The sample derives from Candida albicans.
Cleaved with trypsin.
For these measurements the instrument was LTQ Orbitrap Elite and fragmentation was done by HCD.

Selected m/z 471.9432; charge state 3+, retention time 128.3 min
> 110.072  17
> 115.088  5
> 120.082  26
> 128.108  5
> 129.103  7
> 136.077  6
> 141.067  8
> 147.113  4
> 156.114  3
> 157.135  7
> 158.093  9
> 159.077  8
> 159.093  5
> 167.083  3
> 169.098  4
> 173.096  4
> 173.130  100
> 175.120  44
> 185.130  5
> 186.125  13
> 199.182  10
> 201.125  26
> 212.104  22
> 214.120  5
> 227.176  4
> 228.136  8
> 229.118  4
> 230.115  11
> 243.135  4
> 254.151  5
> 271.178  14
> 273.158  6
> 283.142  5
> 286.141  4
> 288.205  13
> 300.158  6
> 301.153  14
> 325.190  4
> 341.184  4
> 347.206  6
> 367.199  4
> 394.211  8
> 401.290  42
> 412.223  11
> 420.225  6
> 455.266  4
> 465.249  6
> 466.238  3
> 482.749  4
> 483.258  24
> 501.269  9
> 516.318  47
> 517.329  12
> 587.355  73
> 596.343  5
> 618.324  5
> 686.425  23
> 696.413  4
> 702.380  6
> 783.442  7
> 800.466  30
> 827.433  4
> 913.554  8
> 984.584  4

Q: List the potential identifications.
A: SLGTAAINVADILR
Match probability: 0.99
Lower-ranked matches: none

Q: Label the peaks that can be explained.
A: 175.12 is y1, 288.21 is y2, 401.29 is y3, 516.32 is y4, 587.36 is y5, 686.43 is y6, 800.47 is y7, 913.55 is y8, 984.58 is y9, 201.13 is b2, 501.27 is b6, 158.09 is y1-NH3, 271.18 is y2-NH3, 783.44 is y7-NH3, 341.18 is b4-H2O, 412.22 is b5-H2O, 483.26 is b6-H2O, 596.34 is b7-H2O, 173.13 is a2, 141.07 is internal GT-H2O, 157.14 is internal AI-CO, 159.08 is internal GT, 185.13 is internal AI, 186.13 is internal NV-CO, 199.18 is internal IL-CO, 212.10 is internal GTA-H2O, 214.12 is internal NV, 227.18 is internal IL, 228.14 is internal IN, 229.12 is internal DI, 230.12 is internal GTA, 286.14 is internal VAD, 300.16 is internal ADI, 301.15 is internal GTAA